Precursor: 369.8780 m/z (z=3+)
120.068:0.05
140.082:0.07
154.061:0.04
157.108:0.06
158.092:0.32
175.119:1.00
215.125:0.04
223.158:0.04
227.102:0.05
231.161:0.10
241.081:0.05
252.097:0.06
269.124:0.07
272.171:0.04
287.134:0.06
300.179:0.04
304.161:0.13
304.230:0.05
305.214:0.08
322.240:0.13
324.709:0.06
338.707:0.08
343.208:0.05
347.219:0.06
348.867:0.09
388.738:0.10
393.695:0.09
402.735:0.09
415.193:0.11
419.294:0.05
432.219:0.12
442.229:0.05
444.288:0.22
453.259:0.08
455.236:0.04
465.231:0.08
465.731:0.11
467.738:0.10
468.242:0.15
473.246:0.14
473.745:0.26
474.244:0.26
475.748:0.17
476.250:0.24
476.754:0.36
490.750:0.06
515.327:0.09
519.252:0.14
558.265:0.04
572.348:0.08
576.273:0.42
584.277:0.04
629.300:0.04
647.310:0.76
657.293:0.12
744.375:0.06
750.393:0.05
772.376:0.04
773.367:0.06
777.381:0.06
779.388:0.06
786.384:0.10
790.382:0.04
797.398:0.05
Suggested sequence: [+304.2071]-RAGSQER
Probability correct: 0.99
Other candidates: none in contention
Precursor error: +0.4 ppm; Matched intensity: 47%; Residues whose order the peaks leave open: none
Labelled peaks: 157.108 y1-H2O+; 158.092 y1-NH3+; 175.119 y1+; 231.161 b1++; 287.134 y2-NH3+; 304.161 y2+; 305.214 tag ion; 338.707 b4++; 402.735 b5++; 415.193 y3-NH3+; 432.219 y3+; 515.327 b2-NH3+; 519.252 y4+; 558.265 y5-H2O+; 572.348 b3-NH3+; 576.273 y5+; 629.300 y6-H2O+; 647.310 y6+

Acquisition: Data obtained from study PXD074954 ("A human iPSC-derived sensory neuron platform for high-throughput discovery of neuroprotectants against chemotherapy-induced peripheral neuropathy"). Organism(s): Homo sapiens. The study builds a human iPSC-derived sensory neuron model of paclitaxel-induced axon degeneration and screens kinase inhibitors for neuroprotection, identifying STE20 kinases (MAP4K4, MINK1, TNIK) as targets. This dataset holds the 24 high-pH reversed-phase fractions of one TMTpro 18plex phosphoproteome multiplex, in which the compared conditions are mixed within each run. Sample conditions: run type: fraction series; extract: Fe-NTA phosphopeptide enrichment; fraction: 19. Proteins were digested with trypsin. Fragmentation: HCD; instrument: Orbitrap Ascend.